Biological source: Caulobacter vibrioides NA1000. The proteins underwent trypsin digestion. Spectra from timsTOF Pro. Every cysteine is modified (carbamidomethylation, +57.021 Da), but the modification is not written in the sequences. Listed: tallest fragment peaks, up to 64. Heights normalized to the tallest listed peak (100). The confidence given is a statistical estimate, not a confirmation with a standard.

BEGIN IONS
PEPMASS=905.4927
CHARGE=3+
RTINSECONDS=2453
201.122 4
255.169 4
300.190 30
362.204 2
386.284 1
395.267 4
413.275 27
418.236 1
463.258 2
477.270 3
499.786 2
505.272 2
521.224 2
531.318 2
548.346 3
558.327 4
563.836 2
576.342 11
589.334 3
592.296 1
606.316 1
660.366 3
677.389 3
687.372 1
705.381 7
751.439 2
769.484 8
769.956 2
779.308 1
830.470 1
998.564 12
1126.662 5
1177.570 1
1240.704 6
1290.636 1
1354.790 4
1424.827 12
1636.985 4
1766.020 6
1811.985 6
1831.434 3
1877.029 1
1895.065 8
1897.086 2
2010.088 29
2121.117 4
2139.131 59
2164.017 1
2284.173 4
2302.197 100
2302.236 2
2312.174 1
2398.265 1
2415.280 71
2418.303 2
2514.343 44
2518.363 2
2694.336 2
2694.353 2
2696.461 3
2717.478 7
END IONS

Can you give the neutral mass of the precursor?
It is 2713.456 Da, since (m/z − 1.00728) × 3 gives that value.

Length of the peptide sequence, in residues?
The peptide has 26 residues.

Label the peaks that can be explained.
  2302.197 y(22)+
  2415.280 y(23)+
  2139.131 y(21)+
  2514.343 y(24)+
  300.190 b(3)+
  2010.088 y(20)+
  413.275 b(4)+
  1424.827 y(15)+
  998.564 y(11)+
  576.342 b(5)+
  1895.065 y(19)+
  705.381 b(6)+
  1766.020 y(18)+
  1240.704 y(13)+
  1126.662 y(12)+
  1636.985 y(17)+
  2284.173 y(22)-H2O+
  2121.117 y(21)-H2O+
  395.267 b(4)-H2O+
  201.122 b(2)+
  558.327 b(5)-H2O+
  548.346 a(5)+
  660.366 y(7)+
  677.389 y(14)++
  589.334 y(6)+
  563.836 y(12)++
  362.204 y(4)+
  499.786 y(11)++
  521.224 int(LYED)
  830.470 y(9)+
  687.372 b(6)-H2O+
  2398.265 y(23)-NH3+
  1877.029 y(19)-H2O+
  1177.570 b(10)+
  1290.636 b(11)+

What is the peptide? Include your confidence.
SLVLYEDEEVLALNKPAGLAVQGGTK - 0.99